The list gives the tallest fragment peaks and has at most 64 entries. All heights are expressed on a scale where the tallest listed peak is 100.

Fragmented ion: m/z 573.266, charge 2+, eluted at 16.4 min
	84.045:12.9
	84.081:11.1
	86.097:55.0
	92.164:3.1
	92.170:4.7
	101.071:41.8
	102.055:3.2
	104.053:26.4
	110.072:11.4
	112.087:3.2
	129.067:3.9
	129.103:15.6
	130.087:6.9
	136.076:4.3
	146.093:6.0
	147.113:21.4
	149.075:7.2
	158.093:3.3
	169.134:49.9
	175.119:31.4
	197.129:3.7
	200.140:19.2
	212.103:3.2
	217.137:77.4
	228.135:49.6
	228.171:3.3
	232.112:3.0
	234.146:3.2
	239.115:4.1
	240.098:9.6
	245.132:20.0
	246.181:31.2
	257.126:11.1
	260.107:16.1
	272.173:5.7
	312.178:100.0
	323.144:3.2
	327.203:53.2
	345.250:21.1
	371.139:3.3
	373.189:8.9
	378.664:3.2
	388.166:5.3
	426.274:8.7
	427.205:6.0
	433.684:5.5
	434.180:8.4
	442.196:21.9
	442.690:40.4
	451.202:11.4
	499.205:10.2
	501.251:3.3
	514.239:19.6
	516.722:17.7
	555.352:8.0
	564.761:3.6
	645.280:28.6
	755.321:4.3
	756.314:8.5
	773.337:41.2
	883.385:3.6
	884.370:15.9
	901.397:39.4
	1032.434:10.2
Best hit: IMQQMSDHR, 99%
PTMs: none
Calculated mass: 1144.5117 Da
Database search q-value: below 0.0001
Observed mass: 1144.517 Da
Order not shown by the fragments: none
Ion assignments:
imm(Q-NH3)	84.045
imm(L/I)	86.097
imm(Q)	101.071
imm(M)	104.053
imm(H)	110.072
imm(R-NH3)	112.087
y1-NH3	158.093
y1	175.119
a2	217.137
internal MQ-CO	232.112
b2	245.132
internal QQ	257.126
internal MQ	260.107
y2	312.178
y5 2+	323.144
b3	373.189
internal MQQ	388.166
y3	427.205
y7-H2O 2+	442.196
y7-NH3 2+	442.690
y7 2+	451.202
b4	501.251
y4	514.239
y8 2+	516.722
y5	645.280
y6-H2O	755.321
y6-NH3	756.314
y6	773.337
y7-H2O	883.385
y7-NH3	884.370
y7	901.397
y8	1032.434

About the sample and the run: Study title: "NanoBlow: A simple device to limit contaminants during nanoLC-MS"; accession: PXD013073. The sample material stems from Mus musculus. Experimental condition: material: brain tryptic digest; dose: 100 ng peptide injected. Cleavage enzyme: trypsin. Instrument: Q Exactive; fragmentation: HCD.